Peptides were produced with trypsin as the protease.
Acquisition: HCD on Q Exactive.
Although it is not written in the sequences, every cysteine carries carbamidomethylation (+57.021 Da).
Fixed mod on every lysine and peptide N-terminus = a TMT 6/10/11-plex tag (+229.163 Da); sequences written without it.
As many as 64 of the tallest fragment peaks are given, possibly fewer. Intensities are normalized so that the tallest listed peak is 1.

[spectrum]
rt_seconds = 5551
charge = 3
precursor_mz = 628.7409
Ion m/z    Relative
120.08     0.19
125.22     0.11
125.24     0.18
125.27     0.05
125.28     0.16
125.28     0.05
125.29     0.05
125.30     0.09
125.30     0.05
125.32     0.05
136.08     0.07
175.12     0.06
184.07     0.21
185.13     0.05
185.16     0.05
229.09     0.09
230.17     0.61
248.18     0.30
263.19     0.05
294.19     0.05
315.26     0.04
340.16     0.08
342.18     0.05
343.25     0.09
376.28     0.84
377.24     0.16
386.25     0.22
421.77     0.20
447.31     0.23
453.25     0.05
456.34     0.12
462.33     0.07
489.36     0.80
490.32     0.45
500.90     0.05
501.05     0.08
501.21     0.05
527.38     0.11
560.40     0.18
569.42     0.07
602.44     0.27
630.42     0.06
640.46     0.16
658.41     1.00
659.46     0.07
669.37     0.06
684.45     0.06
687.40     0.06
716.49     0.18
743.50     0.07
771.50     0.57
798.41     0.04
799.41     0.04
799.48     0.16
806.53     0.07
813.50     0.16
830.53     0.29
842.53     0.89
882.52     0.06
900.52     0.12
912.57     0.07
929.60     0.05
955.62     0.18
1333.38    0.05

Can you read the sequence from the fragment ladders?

Neutral precursor mass: 1883.201 Da, from m/z 628.7409 at charge 3+.

Starting from water plus a proton (19.018), the y series reads from the C-terminus:
y1 376.28: +357.26 = K(+229.16)
y2 489.36: +113.08 = L/I
y3 602.44: +113.08 = L/I
y4 716.49: +114.05 = N
y5 830.53: +114.04 = N
y6 929.60: +99.07 = V
Remaining mass between the last y ion and MH+: 954.61 = a gap, left open

b ladder from the N-terminus, baseline proton = 1.007:
b1 377.24: +376.23 = F with the terminal +229.16
b2 490.32: +113.08 = L/I
b4 658.41: +168.09 = a gap that may be A + P (this step gives no order)
b5 771.50: +113.09 = L/I
b6 842.53: +71.03 = A
b7 955.62: +113.09 = L/I

Reading, N- to C-terminus: FL<168.09>LALVNNLLK (unresolved stretches are given as masses). Mass does not tell L from I, so L stands for either.

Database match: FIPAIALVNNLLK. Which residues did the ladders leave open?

Gap 168.09 -> PA (168.090)
The whole peptide comes to 1883.201 Da, against 1883.201 measured.

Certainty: confident
Peak labels: 376.28 -> y1; 489.36 -> y2; 602.44 -> y3; 716.49 -> y4; 830.53 -> y5; 929.60 -> y6; 377.24 -> b1; 490.32 -> b2; 658.41 -> b4; 771.50 -> b5; 842.53 -> b6; 955.62 -> b7; 813.50 -> y5-NH3; 912.57 -> y6-NH3; 462.33 -> a2; 630.42 -> a4; 743.50 -> a5; 185.13 -> internal-AI; 229.09 -> internal-NN; 342.18 -> internal-NNL; 120.08 -> Imm-F; 230.17 -> tag ion